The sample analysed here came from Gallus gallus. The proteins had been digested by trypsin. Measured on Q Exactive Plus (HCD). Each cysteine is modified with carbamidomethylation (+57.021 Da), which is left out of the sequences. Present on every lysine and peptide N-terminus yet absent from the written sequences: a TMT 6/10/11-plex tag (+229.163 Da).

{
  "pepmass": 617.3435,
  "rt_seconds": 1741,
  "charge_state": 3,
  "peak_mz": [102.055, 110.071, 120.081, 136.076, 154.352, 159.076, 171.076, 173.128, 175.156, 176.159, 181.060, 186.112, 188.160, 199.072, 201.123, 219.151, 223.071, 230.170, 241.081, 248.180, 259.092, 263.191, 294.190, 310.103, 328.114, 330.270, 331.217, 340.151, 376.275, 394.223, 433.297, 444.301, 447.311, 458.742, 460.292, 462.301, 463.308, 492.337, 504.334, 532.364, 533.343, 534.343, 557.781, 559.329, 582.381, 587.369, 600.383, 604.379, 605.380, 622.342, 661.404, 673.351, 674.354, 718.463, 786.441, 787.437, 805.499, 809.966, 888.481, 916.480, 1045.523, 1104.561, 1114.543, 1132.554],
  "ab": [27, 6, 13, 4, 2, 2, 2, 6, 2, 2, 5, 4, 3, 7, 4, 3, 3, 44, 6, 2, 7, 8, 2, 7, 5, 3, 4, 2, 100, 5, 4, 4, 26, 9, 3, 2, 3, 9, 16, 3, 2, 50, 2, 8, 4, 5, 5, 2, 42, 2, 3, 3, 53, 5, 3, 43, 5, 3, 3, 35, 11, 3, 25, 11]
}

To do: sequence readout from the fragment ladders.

The neutral mass of the precursor (m/z 617.3435, 3+) is 1849.009 Da.

The y ions, taken from the C-terminus, build up from water plus a proton (19.018):
y1 376.275: +357.257 = K(+229.16)
y2 447.311: +71.036 = A
y3 534.343: +87.032 = S
y4 605.380: +71.037 = A
y5 718.463: +113.083 = L/I
y6 805.499: +87.036 = S
Step from the final y ion to the whole peptide (MH+): 1044.52 = residues left unassigned

From a start of one proton (1.007), the b ions read from the N-terminal end:
b1 331.217: +330.210 = T with the terminal +229.16
b2 444.301: +113.084 = L/I
b3 559.329: +115.028 = D
b4 674.354: +115.025 = D
b5 787.437: +113.083 = L/I
b6 916.480: +129.043 = E
b7 1045.523: +129.043 = E
b8 1132.554: +87.031 = S

The matching peptide is TIDDLEESLASAK; 1849.009 Da is its calculated mass. The masses do not tell L from I, so that choice is not read from the ladders.

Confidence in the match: high, 99%
Marked peaks: y1 376.275; y2 447.311; y3 534.343; y4 605.380; y5 718.463; y6 805.499; b1 331.217; b2 444.301; b3 559.329; b4 674.354; b5 787.437; b6 916.480; b7 1045.523; b8 1132.554; y4-H2O 587.369; y4-H2O++ 294.190; b8-H2O 1114.543; a6 888.481; a8 1104.561; int AS 159.076; int SL-CO 173.128; int SL 201.123; int EE-H2O 241.081; int EE 259.092; immonium E 102.055; cleaved tag 230.170